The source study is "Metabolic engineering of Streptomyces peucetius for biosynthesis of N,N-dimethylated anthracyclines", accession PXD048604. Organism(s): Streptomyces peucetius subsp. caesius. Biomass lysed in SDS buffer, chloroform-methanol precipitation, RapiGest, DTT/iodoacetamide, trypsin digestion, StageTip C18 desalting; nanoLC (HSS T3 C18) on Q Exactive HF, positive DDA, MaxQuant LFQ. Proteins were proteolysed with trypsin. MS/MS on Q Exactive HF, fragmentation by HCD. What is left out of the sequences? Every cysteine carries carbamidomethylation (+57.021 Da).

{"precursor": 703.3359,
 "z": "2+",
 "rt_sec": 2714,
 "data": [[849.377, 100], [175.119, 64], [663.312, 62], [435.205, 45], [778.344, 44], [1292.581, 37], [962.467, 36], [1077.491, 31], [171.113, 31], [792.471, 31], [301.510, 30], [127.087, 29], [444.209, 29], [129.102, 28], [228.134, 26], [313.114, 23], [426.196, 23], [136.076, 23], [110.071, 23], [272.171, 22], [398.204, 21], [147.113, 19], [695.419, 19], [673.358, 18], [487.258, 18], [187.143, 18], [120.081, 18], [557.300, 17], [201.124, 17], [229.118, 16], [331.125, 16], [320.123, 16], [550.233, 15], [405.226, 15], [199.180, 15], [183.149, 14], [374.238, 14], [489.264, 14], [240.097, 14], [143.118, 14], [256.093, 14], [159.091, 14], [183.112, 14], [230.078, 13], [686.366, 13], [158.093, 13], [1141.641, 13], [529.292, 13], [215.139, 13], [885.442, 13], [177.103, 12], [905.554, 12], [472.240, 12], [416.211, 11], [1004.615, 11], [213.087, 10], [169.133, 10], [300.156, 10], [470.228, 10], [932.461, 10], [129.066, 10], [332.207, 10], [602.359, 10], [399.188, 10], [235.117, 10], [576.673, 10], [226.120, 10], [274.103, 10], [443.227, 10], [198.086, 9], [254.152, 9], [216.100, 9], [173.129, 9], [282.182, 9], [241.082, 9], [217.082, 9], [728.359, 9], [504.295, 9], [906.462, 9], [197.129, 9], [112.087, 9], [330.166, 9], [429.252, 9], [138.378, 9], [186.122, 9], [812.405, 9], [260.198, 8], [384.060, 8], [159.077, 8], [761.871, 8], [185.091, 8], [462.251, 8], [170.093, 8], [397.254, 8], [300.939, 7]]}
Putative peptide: IGGTDLADLDMER, very high
Modifications: none; Precursor error: +1.2 ppm; Intensity explained: 42%; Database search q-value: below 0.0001; From protein: Thiol reductant ABC exporter subunit CydD (cydD, A0ABY6IBY4); Position in protein: 403-415; Taxon: Streptomyces peucetius; Order taken from the database: M11-E12
Ions assigned: {"112.087": "immonium R-NH3", "143.118": "a2", "158.093": "y1-NH3", "171.113": "b2", "175.119": "y1", "198.086": "internal GGT-H2O", "216.100": "internal GGT", "228.134": "b3", "256.093": "internal GTD-H2O", "274.103": "internal GTD", "300.156": "internal DLA", "330.166": "internal TDL", "331.125": "internal GGTD", "426.196": "b5-H2O", "435.205": "y3", "444.209": "b5", "550.233": "y4", "557.300": "b6", "663.312": "y5", "778.344": "y6", "849.377": "y7", "962.467": "y8", "1077.491": "y9", "1292.581": "y12"}